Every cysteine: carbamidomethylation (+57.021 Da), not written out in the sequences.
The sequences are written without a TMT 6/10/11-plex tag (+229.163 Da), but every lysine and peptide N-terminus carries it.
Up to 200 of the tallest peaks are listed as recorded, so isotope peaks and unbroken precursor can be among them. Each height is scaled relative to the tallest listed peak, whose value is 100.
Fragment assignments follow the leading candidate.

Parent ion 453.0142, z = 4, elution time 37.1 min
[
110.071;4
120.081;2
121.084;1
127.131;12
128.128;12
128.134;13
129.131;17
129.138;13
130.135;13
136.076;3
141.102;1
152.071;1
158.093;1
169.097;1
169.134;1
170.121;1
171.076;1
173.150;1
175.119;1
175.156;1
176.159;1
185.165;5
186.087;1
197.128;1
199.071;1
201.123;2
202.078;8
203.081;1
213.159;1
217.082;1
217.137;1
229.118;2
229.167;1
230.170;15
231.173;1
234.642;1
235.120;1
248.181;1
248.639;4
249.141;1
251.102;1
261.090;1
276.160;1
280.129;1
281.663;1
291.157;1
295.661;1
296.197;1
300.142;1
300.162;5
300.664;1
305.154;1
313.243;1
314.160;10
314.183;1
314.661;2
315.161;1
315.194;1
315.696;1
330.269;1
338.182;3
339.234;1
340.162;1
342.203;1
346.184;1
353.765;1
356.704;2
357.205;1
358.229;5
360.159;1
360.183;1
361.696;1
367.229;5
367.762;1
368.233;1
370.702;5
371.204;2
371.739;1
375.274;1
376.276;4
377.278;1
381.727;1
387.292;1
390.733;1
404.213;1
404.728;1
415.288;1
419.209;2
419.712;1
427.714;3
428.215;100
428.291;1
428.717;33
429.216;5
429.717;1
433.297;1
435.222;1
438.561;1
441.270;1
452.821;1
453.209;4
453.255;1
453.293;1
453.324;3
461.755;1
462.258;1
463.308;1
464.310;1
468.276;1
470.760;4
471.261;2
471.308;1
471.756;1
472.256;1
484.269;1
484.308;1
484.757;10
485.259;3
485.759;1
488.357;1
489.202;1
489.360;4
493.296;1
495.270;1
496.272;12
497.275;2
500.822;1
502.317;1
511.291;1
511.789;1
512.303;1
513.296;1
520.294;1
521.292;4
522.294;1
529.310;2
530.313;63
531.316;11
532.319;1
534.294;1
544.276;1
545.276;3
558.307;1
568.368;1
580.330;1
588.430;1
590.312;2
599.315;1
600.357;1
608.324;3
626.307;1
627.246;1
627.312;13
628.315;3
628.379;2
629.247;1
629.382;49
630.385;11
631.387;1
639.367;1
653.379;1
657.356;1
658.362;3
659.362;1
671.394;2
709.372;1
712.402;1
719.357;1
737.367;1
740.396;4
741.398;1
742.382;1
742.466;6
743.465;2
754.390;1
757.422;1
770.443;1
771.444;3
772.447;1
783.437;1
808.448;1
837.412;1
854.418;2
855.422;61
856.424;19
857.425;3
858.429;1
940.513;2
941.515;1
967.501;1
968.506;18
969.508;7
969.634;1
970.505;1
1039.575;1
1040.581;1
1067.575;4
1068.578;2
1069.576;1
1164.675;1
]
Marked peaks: y1 376.276, y2 433.297, y3 530.313, y4 629.382, y4^2 315.194, y5 742.466, y5^2 371.739, b1 367.229, b2 496.272, b2^2 248.639, b3 627.312, b3^2 314.160, b4 740.396, b4^2 370.702, b5 855.422, b5^2 428.215, b6 968.506, b6^2 484.757, b7 1067.575, b7^2 534.294, y2-18 415.288, y3-18 512.303, b3-18^2 305.154, b4-18^2 361.696, b5-18 837.412, b5-18^2 419.209, a1 339.234, a2 468.276, a3 599.315, a4 712.402, a6 940.513, a7 1039.575, LV-28 internal 185.165, LD-28 internal 201.123, LV internal 213.159, LD internal 229.118, EM internal 261.090, LDL internal 342.203, MLD internal 360.159, LDLV internal 441.270, EMLD internal 489.202, imm(H) 110.071, tag ion 230.170, reporter 127.131, reporter 128.128, reporter 128.134, reporter 129.131, reporter 129.138, reporter 130.135, tag ion iso1 231.173, b2^2 iso1 249.141, b3^2 iso1 314.661, b3^2 iso2 315.161, y4^2 iso1 315.696, b1 iso1 368.233, b4^2 iso1 371.204, y1 iso1 377.278, b5-18^2 iso1 419.712, b5^2 iso1 428.717, b5^2 iso2 429.216, b5^2 iso3 429.717, b6^2 iso1 485.259, b6^2 iso2 485.759, b2 iso1 497.275, y3 iso1 531.316, y3 iso2 532.319, b3 iso1 628.315, y4 iso1 630.385, y4 iso2 631.387, b4 iso1 741.398, y5 iso1 743.465, b5 iso1 856.424, b5 iso2 857.425, b5 iso3 858.429, a6 iso1 941.515, b6 iso1 969.508, b6 iso2 970.505, a7 iso1 1040.581, b7 iso1 1068.578, b7 iso2 1069.576
Best hit: HEMLDLVIVD[Dehydrated]GK (90%)
Chemical formula: C76[13C]8H139N17[15N]2O22S; Monoisotopic mass: 1808.0272 Da; Precursor error: +0.3 ppm; Share of listed intensity explained: 83%; Bond coverage: 11 of 11; Observed mass: 1808.028 Da; Residues whose order the peaks leave open: none

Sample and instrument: The sample originates from Chryseobacterium sp. P567. The sample: strain: WX1; material: cells; time: 24 h; medium: doxycycline degradation medium. The peptides result from digestion with trypsin. Instrument: Orbitrap Exploris 480, HCD.